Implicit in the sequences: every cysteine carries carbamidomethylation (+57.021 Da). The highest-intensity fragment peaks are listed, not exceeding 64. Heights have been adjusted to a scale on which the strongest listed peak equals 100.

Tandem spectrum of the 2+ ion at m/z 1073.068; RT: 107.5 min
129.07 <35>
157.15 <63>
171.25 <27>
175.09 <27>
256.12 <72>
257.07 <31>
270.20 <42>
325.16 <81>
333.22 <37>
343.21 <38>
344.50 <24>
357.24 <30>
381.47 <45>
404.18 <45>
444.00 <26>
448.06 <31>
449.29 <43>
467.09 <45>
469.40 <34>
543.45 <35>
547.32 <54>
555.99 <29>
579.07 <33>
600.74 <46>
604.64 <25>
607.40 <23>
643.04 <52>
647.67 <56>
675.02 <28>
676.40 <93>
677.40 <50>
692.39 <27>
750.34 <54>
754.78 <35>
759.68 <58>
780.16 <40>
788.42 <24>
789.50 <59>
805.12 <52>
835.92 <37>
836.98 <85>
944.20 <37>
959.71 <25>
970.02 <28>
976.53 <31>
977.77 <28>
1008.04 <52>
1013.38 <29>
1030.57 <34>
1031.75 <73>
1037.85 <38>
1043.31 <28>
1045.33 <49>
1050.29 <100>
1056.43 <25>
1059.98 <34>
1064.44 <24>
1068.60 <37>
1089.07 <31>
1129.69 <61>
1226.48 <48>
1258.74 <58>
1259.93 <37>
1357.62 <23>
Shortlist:
1. [Carbamyl]-IVSTSQEVEVQILEVDSVK [0.90]
Mods: carbamylation on the N-terminus
Theoretical neutral mass: 2144.1212 Da
Bond coverage: 11 of 18
Taxon: Methylorubrum extorquens
Residues whose order the peaks leave open: T4-E7, Q11-I12, V15-D16, S17-K19
Peak annotations:
a(1) or y(1)-H2O: 129.07
b(1): 157.15
b(2): 256.12
y(3): 333.22
b(3): 343.21
y(5): 547.32
y(6): 676.40
y(6) iso1: 677.40
b(7): 788.42
y(7): 789.50
y(9): 1030.57
precursor-H2O++: 1064.44
y(10): 1129.69
y(11): 1258.74
y(11) iso1: 1259.93
y(12): 1357.62

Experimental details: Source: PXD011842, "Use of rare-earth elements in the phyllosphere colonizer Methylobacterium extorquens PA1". The sample analysed here came from Methylorubrum extorquens PA1. The sample: strain: PA1; material: bacterial cells. Proteins were proteolysed with trypsin. Acquisition: HCD on Orbitrap Fusion. The fragment scans are low resolution (about ±0.5 m/z).